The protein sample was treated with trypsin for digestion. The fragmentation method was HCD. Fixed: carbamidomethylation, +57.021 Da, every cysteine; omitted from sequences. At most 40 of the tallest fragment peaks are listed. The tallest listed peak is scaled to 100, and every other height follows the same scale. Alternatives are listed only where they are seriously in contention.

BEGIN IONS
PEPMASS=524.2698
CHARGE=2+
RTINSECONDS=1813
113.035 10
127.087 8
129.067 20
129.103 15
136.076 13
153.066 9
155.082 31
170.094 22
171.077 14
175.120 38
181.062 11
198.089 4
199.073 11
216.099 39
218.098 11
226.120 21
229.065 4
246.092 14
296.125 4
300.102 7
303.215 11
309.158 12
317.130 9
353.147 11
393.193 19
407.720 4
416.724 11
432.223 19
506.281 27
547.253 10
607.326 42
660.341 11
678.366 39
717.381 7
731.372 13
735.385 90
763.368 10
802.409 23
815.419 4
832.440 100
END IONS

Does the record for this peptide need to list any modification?
The answer is no.

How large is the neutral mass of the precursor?
1046.525 Da. Working: subtract the proton mass 1.00728 from the m/z, then multiply by 2.

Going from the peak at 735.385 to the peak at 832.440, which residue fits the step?
gap=97.055; residue=proline (P); residue mass=97.053

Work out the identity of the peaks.
175.120 is y1, 393.193 is y3, 506.281 is y4, 607.326 is y5, 678.366 is y6, 735.385 is y7, 832.440 is y8, 416.724 is y8²⁺, 216.099 is b2, 717.381 is y7-H2O, 815.419 is y8-NH3, 407.720 is y8-H2O²⁺, 198.089 is b2-H2O, 199.073 is b2-NH3, 296.125 is b3-NH3, 353.147 is b4-NH3, 127.087 is internal-PG-CO, 129.067 is internal-GA, 155.082 is internal-PG, 226.120 is internal-PGA

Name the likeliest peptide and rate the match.
TNPGATLSMR, 0.99

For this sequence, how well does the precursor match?
The calculated m/z comes out at 524.2662, for an error of +6.8 ppm.

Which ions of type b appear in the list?
b2.

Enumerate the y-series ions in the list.
y1, y3, y4, y5, y6, y7 and y8.

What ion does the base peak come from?
Ion: y8. m/z: 832.440. Corresponds to the last 8 residues (PGATLSMR), charge 1+.